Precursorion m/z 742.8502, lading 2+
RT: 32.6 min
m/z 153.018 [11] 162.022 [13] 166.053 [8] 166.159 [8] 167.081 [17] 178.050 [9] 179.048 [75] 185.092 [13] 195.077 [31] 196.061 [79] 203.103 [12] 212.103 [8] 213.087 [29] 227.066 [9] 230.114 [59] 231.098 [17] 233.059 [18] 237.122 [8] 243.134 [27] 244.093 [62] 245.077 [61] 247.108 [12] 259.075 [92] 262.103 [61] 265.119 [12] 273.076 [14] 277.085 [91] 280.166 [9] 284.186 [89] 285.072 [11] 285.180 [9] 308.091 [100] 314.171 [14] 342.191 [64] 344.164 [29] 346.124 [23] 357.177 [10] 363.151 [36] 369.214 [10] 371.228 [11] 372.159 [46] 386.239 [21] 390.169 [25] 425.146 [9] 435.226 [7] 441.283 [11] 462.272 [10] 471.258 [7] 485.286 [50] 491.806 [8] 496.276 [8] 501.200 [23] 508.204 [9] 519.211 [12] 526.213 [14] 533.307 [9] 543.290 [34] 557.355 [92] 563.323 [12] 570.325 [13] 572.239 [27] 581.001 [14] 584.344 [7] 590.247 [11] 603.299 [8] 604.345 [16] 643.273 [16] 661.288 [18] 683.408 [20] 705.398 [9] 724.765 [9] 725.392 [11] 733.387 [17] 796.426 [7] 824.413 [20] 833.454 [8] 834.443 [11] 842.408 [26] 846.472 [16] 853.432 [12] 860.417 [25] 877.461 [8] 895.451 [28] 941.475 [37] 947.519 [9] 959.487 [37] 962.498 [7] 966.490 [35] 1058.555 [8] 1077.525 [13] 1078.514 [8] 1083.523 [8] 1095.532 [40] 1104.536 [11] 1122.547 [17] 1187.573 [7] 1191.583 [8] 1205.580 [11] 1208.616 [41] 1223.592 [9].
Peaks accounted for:
262.103 → y2 +QD
363.151 → y3 +T
526.213 → y4 +Y
824.413 → y7 +KAV
895.451 → y8 +A
966.490 → y9 +A
1095.532 → y10 +E
1208.616 → y11 +I
277.085 → b2 +EM(ox)
390.169 → b3 +I
519.211 → b4 +E
590.247 → b5 +A
661.288 → b6 +A
860.417 → b8 +KA
959.487 → b9 +V
1122.547 → b10 +Y
1223.592 → b11 +T
244.093 → y2-18
245.077 → y2-17
346.124 → y3-17
508.204 → y4-18
1077.525 → y10-18
1078.514 → y10-17
1191.583 → y11-17
213.087 → b2-64
259.075 → b2-18
372.159 → b3-18
501.200 → b4-18
572.239 → b5-18
643.273 → b6-18
842.408 → b8-18
941.475 → b9-18
1058.555 → b10-64
1104.536 → b10-18
1205.580 → b11-18
603.299 → b11-18(2+)
212.103 → internal TQ-18
230.114 → internal TQ
237.122 → internal YT-28
243.134 → internal IE
247.108 → internal YT-18
265.119 → internal YT
314.171 → internal IEA
435.226 → internal AVYT
462.272 → internal KAVY
First choice: EM(ox)IEAAKAVYTQD (99%)
Elemental formula: C63H101N15O24S | Error: -0.4 ppm | Bonds covered: 9 of 12 | Protein match: Alanine--tRNA ligase, cytoplasmic (AARS1, P49588) | Residues: 658-670 | Neutral mass: 1483.686 Da

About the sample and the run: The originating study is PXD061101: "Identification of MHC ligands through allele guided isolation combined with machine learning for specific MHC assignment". The sample originates from Homo sapiens. W6/32 immunoprecipitation of MHC class I from CHAPS lysates, TFA elution, split onto C18 Sep-Pak with 5/20/35/50% ACN or sequential elution, C18 desalting; nanoLC (EASY-nLC 1200, C18-AQ, 44 min) on Orbitrap Exploris 480 / Q Exactive, DDA. Sample details: strain: LP-1; material: cell line MHC class I immunopeptides; extract: 35% acetonitrile C18 elution. The spectra come from peptides that were not subjected to protease digestion. The data were collected using HCD fragmentation.